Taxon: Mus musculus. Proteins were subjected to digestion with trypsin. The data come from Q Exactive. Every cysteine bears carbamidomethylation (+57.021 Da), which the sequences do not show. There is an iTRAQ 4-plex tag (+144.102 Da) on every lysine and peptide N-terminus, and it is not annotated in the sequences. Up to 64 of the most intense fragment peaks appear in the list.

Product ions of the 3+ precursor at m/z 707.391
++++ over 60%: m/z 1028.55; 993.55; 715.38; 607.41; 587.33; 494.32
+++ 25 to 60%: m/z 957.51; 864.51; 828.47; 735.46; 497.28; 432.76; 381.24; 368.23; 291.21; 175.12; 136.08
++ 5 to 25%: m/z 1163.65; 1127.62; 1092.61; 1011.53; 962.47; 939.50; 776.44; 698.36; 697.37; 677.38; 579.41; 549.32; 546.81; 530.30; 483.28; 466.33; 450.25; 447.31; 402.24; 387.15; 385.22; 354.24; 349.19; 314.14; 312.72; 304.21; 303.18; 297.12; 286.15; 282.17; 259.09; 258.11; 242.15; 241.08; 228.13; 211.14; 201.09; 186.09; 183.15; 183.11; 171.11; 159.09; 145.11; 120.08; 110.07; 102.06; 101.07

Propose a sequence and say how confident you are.
HVLLQEEVAELQGQVQR (99%)

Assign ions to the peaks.
- imm Q, 101.07
- imm E, 102.06
- imm H, 110.07
- cleaved tag, 145.11
- internal-VA, 171.11
- y1, 175.12
- internal-QG, 186.09
- internal-AE, 201.09
- internal-QV, 228.13
- internal-EE-18, 241.08
- internal-LQ, 242.15
- internal-QE, 258.11
- internal-EE, 259.09
- b1, 282.17
- y2-17, 286.15
- y2, 303.18
- b4^2, 304.21
- internal-QGQ, 314.14
- b5^2, 368.23
- b2, 381.24
- y3-17, 385.22
- internal-QEE, 387.15
- y3, 402.24
- b6^2, 432.76
- a3, 466.33
- b3, 494.32
- b7^2, 497.28
- y4, 530.30
- b8^2, 546.81
- a4, 579.41
- y5, 587.33
- b4, 607.41
- y6-17, 698.36
- y6, 715.38
- b5, 735.46
- y7, 828.47
- b6, 864.51
- y8-18, 939.50
- y8, 957.51
- b7, 993.55
- y9-17, 1011.53
- y9, 1028.55
- b8, 1092.61
- y10, 1127.62
- b9, 1163.65